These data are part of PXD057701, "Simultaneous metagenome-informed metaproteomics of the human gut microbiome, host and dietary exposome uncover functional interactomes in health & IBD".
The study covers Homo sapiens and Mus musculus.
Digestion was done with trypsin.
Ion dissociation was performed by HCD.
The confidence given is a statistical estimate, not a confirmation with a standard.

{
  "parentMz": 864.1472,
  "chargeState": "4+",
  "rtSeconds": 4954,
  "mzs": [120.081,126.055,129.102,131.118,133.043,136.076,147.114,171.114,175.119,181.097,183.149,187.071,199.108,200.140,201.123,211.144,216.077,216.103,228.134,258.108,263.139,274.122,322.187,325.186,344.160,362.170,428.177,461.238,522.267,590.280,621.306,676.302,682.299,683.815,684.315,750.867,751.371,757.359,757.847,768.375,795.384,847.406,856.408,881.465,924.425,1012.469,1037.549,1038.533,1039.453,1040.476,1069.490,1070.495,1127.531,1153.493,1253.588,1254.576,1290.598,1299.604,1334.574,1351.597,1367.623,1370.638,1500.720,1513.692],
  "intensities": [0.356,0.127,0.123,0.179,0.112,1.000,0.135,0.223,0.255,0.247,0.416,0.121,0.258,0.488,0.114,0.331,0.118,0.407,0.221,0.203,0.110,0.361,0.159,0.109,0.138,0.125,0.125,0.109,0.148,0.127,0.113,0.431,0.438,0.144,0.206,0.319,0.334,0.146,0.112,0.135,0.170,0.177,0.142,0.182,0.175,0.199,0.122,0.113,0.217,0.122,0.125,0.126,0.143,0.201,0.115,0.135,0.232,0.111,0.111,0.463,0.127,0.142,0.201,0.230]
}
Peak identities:
- F immonium, 120.081
- C(cam) immonium, 133.043
- Y immonium, 136.076
- internal-PT-CO, 171.114
- y1, 175.119
- internal-PT-H2O, 181.097
- internal-PT, 199.108
- internal-LS, 201.123
- internal-QE, 258.108
- internal-YV, 263.139
- b2, 274.122
- y2, 322.187
- internal-PTY-H2O, 344.160
- internal-PTY, 362.170
- internal-PTND, 428.177
- internal-PTYV, 461.238
- y4, 522.267
- internal-PTYVE, 590.280
- y11²⁺, 676.302
- y5, 682.299
- b12²⁺, 683.815
- b12²⁺ 13C, 684.315
- y6, 795.384
- b15²⁺, 856.408
- y7, 924.425
- b9, 1012.469
- y8, 1039.453
- y9, 1153.493
- y11-NH3, 1334.574
- y11, 1351.597
- b13, 1513.692
Peptide candidates: {"LC[+57.0215]MAALSHQPQEFPTYVEPTNDEIC[+57.0215]EAFR": "high"}
PTMs: carbamidomethylation on C2 and carbamidomethylation on C25
Theoretical neutral mass: 3452.5475 Da
Precursor mass error: +3.5 ppm
Matched intensity: 54%
Protein: Vitamin D-binding protein (Gc, P21614)
Position in protein: 121-149